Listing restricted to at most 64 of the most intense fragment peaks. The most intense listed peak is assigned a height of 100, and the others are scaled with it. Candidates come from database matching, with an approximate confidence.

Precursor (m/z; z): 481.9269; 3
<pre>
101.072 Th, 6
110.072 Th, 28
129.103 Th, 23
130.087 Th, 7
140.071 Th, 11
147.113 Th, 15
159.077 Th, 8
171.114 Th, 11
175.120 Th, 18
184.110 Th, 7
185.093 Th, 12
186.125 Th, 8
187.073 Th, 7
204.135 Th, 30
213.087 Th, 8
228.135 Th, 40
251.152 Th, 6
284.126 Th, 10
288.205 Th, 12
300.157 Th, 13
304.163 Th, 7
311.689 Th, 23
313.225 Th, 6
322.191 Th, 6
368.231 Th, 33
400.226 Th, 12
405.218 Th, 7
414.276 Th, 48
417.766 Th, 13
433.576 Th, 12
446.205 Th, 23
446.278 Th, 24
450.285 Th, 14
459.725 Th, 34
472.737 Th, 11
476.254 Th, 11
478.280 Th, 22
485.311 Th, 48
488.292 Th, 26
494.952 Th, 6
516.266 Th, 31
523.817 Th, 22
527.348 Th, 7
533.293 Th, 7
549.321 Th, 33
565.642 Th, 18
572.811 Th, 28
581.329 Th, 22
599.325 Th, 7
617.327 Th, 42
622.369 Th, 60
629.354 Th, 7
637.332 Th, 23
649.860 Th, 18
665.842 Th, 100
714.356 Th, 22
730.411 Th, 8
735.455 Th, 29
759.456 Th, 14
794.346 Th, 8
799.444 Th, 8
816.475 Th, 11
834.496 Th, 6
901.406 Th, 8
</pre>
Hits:
1. DAERNKIEAEIR: 0.95
Modifications: none | Chemical formula: C59H102N20O22 | Error: +7.7 ppm | Share of listed intensity explained: 16% | Cleavages seen: 6 of 11 | Measured neutral mass: 1442.759 Da | Residues the ladder does not order: D1-A2, E3-K6, A9-E10
Peak assignments: 159.077 a2; 175.120 y1; 187.073 b2; 288.205 y2; 400.226 y3-NH3; 405.218 b7-H2O++; 476.254 parent-NH3+++; 488.292 y4; 599.325 y5-H2O; 617.327 y5; 629.354 y10++; 714.356 b6; 730.411 y6
Likely interfering peptide: AGVLHAPLGK (2+, m/z 481.80): 147.113 y1; 204.135 y2; 228.135 b3; 414.276 y4; 478.280 b5; 485.311 y5; 549.321 b6; 622.369 y6; 735.455 y7; 759.456 b8; 816.475 b9

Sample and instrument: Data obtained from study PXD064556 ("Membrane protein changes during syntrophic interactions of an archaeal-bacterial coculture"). The study covers Nitratidesulfovibrio vulgaris str. Hildenborough and Methanococcus maripaludis S2. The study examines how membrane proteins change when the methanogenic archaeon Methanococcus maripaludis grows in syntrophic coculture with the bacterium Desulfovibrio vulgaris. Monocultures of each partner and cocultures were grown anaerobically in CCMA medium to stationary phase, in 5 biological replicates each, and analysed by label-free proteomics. Sample details: material: whole cells; medium: CCMA medium, anaerobic, 37 °C; time: stationary phase. The enzyme used for digestion was trypsin. Run on Orbitrap Exploris 480, fragmented with HCD.